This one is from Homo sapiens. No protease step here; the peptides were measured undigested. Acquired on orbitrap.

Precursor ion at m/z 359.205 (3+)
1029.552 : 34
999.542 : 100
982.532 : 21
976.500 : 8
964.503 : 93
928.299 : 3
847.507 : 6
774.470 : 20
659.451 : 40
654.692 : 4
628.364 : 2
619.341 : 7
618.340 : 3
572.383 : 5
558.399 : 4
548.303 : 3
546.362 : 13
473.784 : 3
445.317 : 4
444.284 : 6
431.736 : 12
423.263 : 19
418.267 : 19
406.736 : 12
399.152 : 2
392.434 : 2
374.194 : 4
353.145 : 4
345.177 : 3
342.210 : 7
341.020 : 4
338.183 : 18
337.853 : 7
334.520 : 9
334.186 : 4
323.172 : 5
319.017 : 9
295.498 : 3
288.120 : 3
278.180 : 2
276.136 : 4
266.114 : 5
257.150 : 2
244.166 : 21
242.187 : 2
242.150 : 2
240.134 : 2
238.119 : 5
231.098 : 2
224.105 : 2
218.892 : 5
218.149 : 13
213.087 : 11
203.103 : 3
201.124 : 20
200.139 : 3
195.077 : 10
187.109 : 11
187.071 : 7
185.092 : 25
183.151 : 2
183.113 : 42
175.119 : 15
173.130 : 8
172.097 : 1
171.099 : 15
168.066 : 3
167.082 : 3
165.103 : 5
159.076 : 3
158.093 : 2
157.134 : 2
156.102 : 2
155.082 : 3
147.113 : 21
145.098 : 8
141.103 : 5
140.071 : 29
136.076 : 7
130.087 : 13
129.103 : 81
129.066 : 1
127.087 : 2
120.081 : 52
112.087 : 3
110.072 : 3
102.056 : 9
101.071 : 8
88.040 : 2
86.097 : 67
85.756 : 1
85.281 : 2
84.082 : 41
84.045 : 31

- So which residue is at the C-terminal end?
  K (lysine).

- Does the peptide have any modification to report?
  Negative.

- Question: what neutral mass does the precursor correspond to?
  1074.593 Da, the result of (m/z minus 1.00728) times 3.

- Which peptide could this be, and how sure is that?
  ETADLKSLAK
Estimated probability: 99%
Also possible: -

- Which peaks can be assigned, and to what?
  immonium E-H2O: 84.045
immonium K-NH3: 84.082
immonium L/I: 86.097
immonium D: 88.040
a1: 102.056
y1-H2O: 129.103
y1-NH3: 130.087
y1: 147.113
y2-H2O: 200.139
y2-NH3: 201.124
a2: 203.103
b2-H2O: 213.087
y2: 218.149
b2: 231.098
TAD internal: 288.120
b4-H2O: 399.152
y4: 418.267
y8(2+): 423.263
y9(2+): 473.784
y5: 546.362
y6: 659.451
y7: 774.470

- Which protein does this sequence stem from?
  Peroxisome proliferator-activated receptor alpha (PPARA, Q07869), residues 199 to 208.

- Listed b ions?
  b2.